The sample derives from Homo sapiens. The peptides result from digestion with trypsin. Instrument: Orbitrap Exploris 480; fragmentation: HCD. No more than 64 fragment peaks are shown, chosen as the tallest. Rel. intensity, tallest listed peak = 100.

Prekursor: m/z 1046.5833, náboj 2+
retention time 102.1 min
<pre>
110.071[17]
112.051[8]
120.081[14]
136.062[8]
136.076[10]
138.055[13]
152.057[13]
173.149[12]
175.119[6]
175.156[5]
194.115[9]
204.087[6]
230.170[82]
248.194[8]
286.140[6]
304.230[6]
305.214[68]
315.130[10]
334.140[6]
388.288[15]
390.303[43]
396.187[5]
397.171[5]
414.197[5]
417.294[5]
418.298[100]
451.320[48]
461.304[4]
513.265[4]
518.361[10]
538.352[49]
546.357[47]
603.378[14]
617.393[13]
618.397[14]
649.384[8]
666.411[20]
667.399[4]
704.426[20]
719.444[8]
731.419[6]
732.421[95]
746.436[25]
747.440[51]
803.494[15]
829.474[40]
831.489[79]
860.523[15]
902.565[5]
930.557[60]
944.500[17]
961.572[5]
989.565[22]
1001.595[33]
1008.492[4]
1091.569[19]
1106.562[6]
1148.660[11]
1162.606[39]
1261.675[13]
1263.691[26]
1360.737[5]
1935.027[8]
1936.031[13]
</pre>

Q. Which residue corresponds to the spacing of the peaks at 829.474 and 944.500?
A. The residue mass of aspartate (D) is 115.027, which matches the gap of 115.026.

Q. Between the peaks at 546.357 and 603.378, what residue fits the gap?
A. Subtraction gives 57.021, which matches the residue mass of glycine (G) (57.021).

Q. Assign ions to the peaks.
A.
120.081: imm. F
136.076: imm. Y
286.140: int. GEV
305.214: tag ion
315.130: int. QGE
334.140: int. AFD
390.303: a1
414.197: int. QGEV
418.298: b1
451.320: y1
518.361: a2
538.352: y2
546.357: b2
603.378: b3
649.384: y3-17
666.411: y3
704.426: a4
732.421: b4
803.494: a5
829.474: y4
831.489: b5
902.565: a6
930.557: b6
944.500: y5
1001.595: b7
1091.569: y6
1148.660: b8
1162.606: y7
1261.675: y8
1263.691: b9
1360.737: y9

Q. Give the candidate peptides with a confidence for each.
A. {"(tmtpro)-LQGEVVAFDYQSK(tmtpro)": "confident"}

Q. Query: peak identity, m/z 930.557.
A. The ion at m/z 930.557 is b6, corresponding to the first 6 residues (LQGEVV), charge 1+.

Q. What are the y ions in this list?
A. y1, y2, y3, y4, y5, y6, y7, y8 and y9.

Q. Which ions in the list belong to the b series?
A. b1, b2, b3, b4, b5, b6, b7, b8 and b9.

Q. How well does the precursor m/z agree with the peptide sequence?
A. m/z (calc) = 1046.5822; error = +1.1 ppm.